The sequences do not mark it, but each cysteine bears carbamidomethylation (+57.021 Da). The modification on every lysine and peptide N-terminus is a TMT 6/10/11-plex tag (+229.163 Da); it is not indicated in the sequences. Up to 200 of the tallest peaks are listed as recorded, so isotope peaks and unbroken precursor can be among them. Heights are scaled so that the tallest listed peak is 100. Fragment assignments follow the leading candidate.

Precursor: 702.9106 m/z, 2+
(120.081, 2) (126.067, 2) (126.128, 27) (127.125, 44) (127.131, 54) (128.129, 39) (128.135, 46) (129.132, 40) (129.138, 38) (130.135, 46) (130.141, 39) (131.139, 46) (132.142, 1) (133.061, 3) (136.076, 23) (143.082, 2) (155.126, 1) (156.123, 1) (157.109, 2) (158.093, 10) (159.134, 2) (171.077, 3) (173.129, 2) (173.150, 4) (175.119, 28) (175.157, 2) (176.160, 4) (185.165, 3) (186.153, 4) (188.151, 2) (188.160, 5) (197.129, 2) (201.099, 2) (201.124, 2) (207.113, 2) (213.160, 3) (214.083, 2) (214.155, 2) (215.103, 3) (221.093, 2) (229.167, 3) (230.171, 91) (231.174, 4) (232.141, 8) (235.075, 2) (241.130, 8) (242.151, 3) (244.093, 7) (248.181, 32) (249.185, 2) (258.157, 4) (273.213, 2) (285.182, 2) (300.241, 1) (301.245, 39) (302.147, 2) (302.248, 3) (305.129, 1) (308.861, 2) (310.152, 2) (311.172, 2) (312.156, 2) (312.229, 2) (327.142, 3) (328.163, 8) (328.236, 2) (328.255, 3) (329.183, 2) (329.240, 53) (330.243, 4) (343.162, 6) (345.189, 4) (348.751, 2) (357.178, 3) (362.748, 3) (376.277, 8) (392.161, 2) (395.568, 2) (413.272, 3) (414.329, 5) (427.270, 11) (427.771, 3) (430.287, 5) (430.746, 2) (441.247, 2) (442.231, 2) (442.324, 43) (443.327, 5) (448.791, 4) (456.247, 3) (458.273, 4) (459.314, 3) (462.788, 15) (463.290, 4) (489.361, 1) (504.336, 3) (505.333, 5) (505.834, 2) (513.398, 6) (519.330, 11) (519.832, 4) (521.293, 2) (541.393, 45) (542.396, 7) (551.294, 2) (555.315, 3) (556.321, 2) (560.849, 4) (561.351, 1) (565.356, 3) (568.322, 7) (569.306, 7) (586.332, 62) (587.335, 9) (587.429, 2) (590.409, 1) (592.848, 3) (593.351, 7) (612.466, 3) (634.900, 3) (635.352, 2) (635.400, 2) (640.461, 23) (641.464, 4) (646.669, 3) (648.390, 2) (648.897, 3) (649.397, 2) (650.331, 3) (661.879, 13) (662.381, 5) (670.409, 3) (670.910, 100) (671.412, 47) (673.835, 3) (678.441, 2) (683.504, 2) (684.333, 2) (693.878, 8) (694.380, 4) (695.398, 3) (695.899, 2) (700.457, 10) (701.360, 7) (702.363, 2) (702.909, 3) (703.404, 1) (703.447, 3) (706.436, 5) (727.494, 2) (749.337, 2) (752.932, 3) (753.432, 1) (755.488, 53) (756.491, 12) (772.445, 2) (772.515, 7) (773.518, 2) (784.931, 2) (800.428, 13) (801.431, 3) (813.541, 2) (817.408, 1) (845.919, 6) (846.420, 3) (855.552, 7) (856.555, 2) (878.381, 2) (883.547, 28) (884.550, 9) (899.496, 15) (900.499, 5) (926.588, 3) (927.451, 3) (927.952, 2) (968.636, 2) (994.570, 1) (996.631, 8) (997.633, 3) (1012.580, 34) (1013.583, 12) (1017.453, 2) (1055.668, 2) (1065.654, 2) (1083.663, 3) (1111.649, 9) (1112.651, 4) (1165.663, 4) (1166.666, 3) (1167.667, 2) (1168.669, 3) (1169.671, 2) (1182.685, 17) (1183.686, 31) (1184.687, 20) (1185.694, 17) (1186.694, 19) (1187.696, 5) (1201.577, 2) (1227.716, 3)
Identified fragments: 126.13: reporter ion | 127.13: reporter ion | 127.13: reporter ion | 128.13: reporter ion | 128.14: reporter ion | 129.13: reporter ion | 129.14: reporter ion | 130.14: reporter ion | 130.14: reporter ion | 131.14: reporter ion | 132.14: reporter ion+i | 157.11: y(1)-H2O | 158.09: y(1)-NH3 | 175.12: y(1) | 230.17: cleaved tag | 231.17: cleaved tag+i | 258.16: y(2)-CH4SO | 301.25: a(1) | 302.25: a(1)+i | 305.13: y(2)-NH3 | 311.17: internal QLS-H2O | 312.23: internal LVV | 329.18: internal QLS | 329.24: b(1) | 330.24: b(1)+i | 343.16: internal VDQ | 345.19: y(3)-CH4SO | 357.18: internal DQL | 392.16: y(3)-NH3 | 414.33: a(2) | 442.23: internal VVDQ | 442.32: b(2) | 443.33: b(2)+i | 456.25: internal VDQL | 458.27: y(4)-CH4SO | 513.40: a(3) | 541.39: b(3) | 542.40: b(3)+i | 586.33: y(5)-CH4SO | 587.34: y(5)-CH4SO+i | 612.47: a(4) | 640.46: b(4) | 641.46: b(4)+i | 650.33: y(5) | 670.91: p-CH4SO^2 | 671.41: p-CH4SO^2+i | 701.36: y(6)-CH4SO | 702.36: y(6)-CH4SO+i | 702.91: p^2 | 727.49: a(5) | 755.49: b(5) | 756.49: b(5)+i | 800.43: y(7)-CH4SO | 801.43: y(7)-CH4SO+i | 855.55: a(6) | 856.56: a(6)+i | 883.55: b(6) | 884.55: b(6)+i | 899.50: y(8)-CH4SO | 900.50: y(8)-CH4SO+i | 968.64: a(7) | 996.63: b(7) | 997.63: b(7)+i | 1012.58: y(9)-CH4SO | 1013.58: y(9)-CH4SO+i | 1055.67: a(8) | 1065.65: b(8)-H2O | 1083.66: b(8)
Putative peptide: VLVVDQLSM[Oxidation]R - 99%
Error: +4.1 ppm
Bonds covered: 9 of 9
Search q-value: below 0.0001
Residues whose order the peaks leave open: none

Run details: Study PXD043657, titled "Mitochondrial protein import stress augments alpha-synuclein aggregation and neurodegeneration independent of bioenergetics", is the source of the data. The biological source of the sample is Mus musculus. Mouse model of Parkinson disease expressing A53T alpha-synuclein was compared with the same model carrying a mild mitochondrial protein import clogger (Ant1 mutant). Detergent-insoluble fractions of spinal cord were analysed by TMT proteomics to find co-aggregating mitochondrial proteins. Recorded for this sample: material: spinal cord, Triton X-100 insoluble fraction; extract: 0.5% Triton X-100 insoluble fraction. Proteolysis: trypsin. Data were collected on Orbitrap Fusion Lumos.